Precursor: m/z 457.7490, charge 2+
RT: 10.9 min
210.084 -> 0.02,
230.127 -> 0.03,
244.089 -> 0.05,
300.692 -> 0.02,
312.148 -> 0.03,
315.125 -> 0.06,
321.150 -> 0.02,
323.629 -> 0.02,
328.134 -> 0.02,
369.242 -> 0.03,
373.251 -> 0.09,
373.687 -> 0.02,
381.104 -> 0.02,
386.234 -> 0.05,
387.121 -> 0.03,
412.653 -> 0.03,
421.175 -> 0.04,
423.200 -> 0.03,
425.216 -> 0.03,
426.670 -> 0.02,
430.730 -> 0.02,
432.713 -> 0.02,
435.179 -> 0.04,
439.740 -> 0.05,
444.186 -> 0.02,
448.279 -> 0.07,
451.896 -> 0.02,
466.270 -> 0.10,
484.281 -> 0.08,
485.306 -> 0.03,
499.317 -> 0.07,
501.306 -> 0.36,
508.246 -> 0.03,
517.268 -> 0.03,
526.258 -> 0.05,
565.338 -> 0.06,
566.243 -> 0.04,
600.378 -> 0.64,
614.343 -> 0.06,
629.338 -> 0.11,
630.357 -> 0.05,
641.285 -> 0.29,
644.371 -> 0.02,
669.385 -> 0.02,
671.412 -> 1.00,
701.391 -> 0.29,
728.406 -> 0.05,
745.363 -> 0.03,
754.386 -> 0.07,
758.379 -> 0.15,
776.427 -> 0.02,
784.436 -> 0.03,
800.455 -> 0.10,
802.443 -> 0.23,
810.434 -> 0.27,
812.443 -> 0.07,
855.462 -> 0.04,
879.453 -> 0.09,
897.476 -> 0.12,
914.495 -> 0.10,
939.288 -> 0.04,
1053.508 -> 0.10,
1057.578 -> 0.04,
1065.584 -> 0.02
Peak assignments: 671.412 = y6, 600.378 = y5, 501.306 = y4, 914.495 = precursor, 800.455 = y7, 373.251 = y3, 484.281 = y4-NH3, 315.125 = b3, 244.089 = b2, 300.692 = y5++
Potential peptides:
- NEAVQVVR - confident, 99%
Elemental formula: C38H67N13O13 | Theoretical neutral mass: 913.4981 Da | Precursor error: -16.0 ppm | Backbone bonds with an ion: 5 of 7 | Species: Periconia digitata | Residues whose order the peaks leave open: V6-R8

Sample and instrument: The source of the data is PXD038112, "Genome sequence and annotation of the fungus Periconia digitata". Taxon: Periconia digitata. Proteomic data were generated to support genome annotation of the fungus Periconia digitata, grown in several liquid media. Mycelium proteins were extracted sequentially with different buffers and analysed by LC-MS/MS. Sample conditions: strain: Y3 (CNCM I-4278); material: mycelium. Proteolysis was carried out with trypsin. Analysis was carried out on timsTOF Pro.